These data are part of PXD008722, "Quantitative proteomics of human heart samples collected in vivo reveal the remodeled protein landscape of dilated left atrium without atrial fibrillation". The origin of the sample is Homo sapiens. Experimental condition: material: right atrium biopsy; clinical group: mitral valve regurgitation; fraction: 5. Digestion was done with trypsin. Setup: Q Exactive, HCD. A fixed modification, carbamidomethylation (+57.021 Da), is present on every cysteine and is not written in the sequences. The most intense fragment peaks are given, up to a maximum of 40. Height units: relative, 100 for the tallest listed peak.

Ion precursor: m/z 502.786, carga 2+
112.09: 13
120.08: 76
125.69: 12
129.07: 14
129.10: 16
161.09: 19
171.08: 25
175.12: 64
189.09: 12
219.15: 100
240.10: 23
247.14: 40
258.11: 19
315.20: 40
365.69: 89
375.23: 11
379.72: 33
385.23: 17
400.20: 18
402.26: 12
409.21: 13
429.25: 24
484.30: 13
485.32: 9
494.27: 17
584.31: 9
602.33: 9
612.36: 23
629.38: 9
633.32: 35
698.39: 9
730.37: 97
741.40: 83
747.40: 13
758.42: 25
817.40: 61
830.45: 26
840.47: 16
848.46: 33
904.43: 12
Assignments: 219.15 a2, 741.40 y6-NH3, 120.08 Imm-F, 175.12 y1, 247.14 b2, 315.20 y5^2, 379.72 y6^2, 830.45 b7, 758.42 y6, 429.25 y7^2, 612.36 y5-NH3, 240.10 EQ-H2O internal, 258.11 EQ internal, 385.23 y3-NH3, 494.27 prec-NH3^2, 840.47 y7-NH3, 112.09 Imm-R-NH3, 484.30 y4-NH3, 402.26 y3, 629.38 y5
First choice: FVEQVARR, 0.99
Monoisotopic mass: 1003.5563 Da
Bonds covered: 5 of 7
From protein: Collagen alpha-2(VI) chain (COL6A2, P12110)
Measured neutral mass: 1003.557 Da
Order not shown by the fragments: Q4-V5, A6-R7